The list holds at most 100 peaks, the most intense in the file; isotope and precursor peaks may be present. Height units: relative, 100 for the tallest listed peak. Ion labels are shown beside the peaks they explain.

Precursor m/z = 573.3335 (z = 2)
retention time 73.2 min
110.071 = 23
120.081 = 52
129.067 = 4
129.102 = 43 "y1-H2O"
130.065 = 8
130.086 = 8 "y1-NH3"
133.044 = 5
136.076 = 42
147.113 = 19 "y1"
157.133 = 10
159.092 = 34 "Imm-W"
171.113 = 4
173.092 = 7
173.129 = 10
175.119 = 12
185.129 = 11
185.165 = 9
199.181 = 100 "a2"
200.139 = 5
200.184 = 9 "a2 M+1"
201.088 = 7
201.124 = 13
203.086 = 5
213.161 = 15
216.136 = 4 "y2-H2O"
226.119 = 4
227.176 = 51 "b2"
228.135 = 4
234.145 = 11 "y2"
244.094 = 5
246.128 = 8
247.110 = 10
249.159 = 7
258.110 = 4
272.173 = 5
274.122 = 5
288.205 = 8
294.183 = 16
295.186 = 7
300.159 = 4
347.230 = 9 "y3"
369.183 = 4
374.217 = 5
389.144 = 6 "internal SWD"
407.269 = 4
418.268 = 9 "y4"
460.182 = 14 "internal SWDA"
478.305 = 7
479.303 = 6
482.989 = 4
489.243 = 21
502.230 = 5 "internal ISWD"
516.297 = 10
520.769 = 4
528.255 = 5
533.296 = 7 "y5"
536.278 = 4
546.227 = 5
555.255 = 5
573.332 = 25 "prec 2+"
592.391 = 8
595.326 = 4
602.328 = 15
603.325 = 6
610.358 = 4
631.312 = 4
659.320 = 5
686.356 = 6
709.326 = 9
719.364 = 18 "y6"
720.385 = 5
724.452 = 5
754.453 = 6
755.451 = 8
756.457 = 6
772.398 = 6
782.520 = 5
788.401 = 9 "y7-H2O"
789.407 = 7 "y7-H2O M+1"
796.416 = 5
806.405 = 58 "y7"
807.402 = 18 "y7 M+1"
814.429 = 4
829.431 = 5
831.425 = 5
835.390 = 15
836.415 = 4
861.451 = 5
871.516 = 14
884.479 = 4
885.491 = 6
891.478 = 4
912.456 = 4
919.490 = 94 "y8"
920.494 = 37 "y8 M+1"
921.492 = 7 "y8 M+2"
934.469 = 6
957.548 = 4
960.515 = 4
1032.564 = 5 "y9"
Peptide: LIISWDAISK 99%
Mass error: +2.8 ppm; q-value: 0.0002; Source protein: TBC1 domain family member 8B (Tbc1d8b, A3KGB4); Protein positions: 198-207; Species: Mus musculus; Neutral mass: 1144.652 Da; Residues whose order the peaks leave open: none

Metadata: The sample derives from Mus musculus. The study asks how loss of TNFα in muscle affects myoblast differentiation and which proteins in the TNFα pathway change. Primary myoblasts from floxed control and TNFα conditional knockout mice were differentiated for 2 days, and their nuclear and cytoplasmic proteins were profiled separately. The digesting enzyme was trypsin. Recorded with HCD fragmentation (instrument: Orbitrap Exploris 480).